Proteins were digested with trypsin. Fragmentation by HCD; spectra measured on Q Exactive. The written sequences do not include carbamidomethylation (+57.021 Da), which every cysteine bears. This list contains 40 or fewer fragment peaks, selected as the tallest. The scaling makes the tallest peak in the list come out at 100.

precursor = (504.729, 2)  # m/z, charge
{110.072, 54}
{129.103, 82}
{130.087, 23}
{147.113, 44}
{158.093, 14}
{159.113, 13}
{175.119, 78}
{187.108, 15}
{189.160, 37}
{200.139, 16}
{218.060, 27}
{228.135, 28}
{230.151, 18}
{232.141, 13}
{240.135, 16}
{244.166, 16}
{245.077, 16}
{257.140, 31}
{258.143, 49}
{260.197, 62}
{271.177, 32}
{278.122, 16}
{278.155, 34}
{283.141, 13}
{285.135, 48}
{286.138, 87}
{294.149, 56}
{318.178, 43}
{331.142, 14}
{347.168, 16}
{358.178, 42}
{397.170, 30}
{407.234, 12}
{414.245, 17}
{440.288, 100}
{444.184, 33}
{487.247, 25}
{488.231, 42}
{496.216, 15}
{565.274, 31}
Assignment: RGDDAFGDR, highly likely
Formula: C40H61N15O16 | Calculated monoisotopic mass: 1007.4421 Da | Share of listed intensity explained: 15% | Cleavages seen: 3 of 8 | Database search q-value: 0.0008 | Residues the ladder does not order: R1-D4, A5-F6, G7-D8
Annotation: {"158.093": "y1-NH3", "175.119": "y1", "283.141": "y5++", "347.168": "y3", "444.184": "b4", "496.216": "parent-NH3++", "565.274": "y5"}